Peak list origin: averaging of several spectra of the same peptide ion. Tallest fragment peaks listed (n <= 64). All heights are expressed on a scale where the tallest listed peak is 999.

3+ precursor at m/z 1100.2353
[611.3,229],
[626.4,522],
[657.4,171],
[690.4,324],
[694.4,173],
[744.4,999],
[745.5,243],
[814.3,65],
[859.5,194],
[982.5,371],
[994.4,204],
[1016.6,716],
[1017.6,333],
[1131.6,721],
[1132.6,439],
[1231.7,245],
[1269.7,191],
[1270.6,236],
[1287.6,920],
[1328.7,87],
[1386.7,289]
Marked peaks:
744.4 y7+
1016.6 y10+
1131.6 y11+
1287.6 y13+
1386.7 y14+
626.4 b6+
982.5 b9+
1270.6 y13-NH3+
1231.7 b12-H2O+
745.5 y7+ 13C
1017.6 y10+ 13C
1132.6 y11+ 13C
Candidate: QVADVILQDPAVQSLTSFVGVDGTNPSLNSAR
Match confidence: 60%
Other candidates: something else (40%)

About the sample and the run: The sample comes from Escherichia coli. The peptide ions were fragmented by HCD. Expect fragment mass errors of up to 0.5 m/z.